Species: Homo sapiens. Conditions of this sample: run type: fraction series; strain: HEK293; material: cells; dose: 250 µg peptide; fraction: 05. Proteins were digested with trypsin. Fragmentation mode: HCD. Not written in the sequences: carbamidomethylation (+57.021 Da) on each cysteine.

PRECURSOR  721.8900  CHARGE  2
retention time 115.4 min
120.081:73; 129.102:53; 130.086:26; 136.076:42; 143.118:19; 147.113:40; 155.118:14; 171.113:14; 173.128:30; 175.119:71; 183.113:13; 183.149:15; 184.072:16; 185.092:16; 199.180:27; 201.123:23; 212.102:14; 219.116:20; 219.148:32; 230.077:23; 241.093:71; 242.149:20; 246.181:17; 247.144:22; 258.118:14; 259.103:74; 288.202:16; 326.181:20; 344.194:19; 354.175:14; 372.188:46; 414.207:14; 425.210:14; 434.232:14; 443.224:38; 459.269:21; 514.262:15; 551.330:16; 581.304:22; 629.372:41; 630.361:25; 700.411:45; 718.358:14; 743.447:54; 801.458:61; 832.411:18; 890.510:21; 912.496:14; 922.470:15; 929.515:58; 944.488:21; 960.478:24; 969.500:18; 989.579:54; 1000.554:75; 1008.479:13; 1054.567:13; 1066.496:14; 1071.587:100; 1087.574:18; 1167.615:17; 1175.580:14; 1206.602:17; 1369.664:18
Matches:
  [Carbamyl]-GTGIAAQTAGIAAAAR, probability 99%
Modified residues: carbamylation on the N-terminus; Formula: C59H103N21O21; Theoretical neutral mass: 1441.7637 Da; Mass error: +1.2 ppm; Intensity explained: 46%; Cleavages seen: 9 of 15; Protein's organism: Homo sapiens; Measured neutral mass: 1441.765 Da
Fragment matches: 143.118 (internal-GI-CO) | 171.113 (internal-GI) | 175.119 (y(1)) | 184.072 (b(2)-H2O) | 241.093 (b(3)-H2O) | 242.149 (internal-GIA) | 259.103 (b(3)) | 344.194 (a(4)) | 354.175 (b(4)-H2O) | 372.188 (b(4)) | 425.210 (b(5)-H2O) | 443.224 (b(5)) | 459.269 (y(5)) | 514.262 (b(6)) | 629.372 (y(7)) | 700.411 (y(8)) | 801.458 (y(9)) | 912.496 (y(10)-NH3) | 929.515 (y(10)) | 1000.554 (y(11)) | 1054.567 (y(12)-NH3) | 1071.587 (y(12))